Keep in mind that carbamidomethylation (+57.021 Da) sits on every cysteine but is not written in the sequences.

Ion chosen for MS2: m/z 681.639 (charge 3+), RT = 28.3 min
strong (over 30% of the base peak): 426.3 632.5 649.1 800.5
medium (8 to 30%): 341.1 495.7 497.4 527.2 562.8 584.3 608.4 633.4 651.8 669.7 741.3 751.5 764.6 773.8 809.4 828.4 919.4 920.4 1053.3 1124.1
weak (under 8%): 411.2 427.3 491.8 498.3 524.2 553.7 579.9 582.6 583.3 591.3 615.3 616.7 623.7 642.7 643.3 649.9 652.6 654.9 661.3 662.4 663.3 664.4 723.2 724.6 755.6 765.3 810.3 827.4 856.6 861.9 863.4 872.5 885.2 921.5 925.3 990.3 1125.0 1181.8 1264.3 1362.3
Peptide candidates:
1. AGGGAGGGGGAASGPAAGT[Phospho]PSAPGPR (90%)
Cleavages seen: 12 of 25
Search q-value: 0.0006
Residues the ladder does not order: A1-G9, G10-A12, P23-R26
Marked peaks: 341.1 [y7²⁺]; 426.3 [y4]; 427.3 [y4+i]; 491.8 [b15²⁺]; 495.7 [y10²⁺]; 497.4 [y5]; 498.3 [y5+i]; 524.2 [b9-H2O]; 527.2 [b16²⁺]; 562.8 [b17²⁺]; 579.9 [y12²⁺]; 584.3 [y6]; 591.3 [b18²⁺]; 608.4 [y13²⁺]; 632.5 [b19-H3PO4²⁺]; 649.1 [parent-H3PO4³⁺]; 651.8 [y14²⁺]; 741.3 [b12]; 751.5 [y17²⁺]; 773.8 [b21²⁺]; 800.5 [b22-H2O²⁺]; 828.4 [b13]; 885.2 [b14]; 919.4 [y9]; 920.4 [y9+i]; 990.3 [y10]; 1053.3 [b16]

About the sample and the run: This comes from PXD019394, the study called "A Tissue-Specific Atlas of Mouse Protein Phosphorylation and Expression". The origin of the sample is Mus musculus. Digestion of the proteins employed trypsin. The instrument was LTQ Orbitrap, and the fragmentation method was CID. Expect fragment mass errors of up to 0.5 m/z.